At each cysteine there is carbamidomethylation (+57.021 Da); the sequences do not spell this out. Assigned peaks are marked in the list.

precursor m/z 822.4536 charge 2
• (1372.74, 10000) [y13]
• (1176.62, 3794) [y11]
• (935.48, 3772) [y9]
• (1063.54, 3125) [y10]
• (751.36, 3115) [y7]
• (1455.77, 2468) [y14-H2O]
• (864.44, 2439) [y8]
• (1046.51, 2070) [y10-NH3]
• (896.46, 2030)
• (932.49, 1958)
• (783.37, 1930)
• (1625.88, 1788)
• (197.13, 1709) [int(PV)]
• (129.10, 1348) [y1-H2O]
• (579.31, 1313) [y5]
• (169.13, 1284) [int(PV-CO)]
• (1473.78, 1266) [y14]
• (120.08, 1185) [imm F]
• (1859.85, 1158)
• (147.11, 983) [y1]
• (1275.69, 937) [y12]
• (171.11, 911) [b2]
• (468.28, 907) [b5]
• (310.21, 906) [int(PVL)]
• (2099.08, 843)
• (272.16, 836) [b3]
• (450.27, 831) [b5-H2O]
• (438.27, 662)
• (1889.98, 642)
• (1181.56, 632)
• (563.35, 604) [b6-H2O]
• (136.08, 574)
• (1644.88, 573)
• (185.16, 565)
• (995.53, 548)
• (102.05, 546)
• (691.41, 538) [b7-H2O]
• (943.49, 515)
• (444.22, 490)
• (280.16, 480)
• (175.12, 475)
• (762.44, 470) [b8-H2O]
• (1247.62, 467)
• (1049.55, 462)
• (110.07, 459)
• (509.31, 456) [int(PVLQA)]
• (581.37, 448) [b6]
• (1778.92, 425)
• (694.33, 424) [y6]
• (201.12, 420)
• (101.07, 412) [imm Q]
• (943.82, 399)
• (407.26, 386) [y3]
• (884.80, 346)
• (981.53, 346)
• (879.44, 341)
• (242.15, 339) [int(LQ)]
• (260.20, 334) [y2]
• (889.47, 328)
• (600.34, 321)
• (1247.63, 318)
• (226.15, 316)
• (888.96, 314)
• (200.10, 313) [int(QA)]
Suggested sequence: LGTPVLQALGDGDFIK
Reliability: very high, 99%
Modifications: none
Elemental formula: C75H122N18O23
Mass error: -0.2 ppm
Cleavages seen: 13 of 15
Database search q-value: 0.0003
Source protein: Phosphoenolpyruvate carboxykinase [GTP], mitochondrial (Pck2, Q8BH04)
Organism: Mus musculus
Order not fixed by the main ion series: L1-G2, G12-D13

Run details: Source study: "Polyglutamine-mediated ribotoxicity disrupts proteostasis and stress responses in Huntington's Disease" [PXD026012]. The study's record names Homo sapiens and Mus musculus. The sample: method: HCD, Orbitrap MS/MS peak list (MaxQuant). The proteins were cleaved with trypsin. Multiply charged fragments may be listed at their singly charged m/z, since the data were charge-deconvoluted.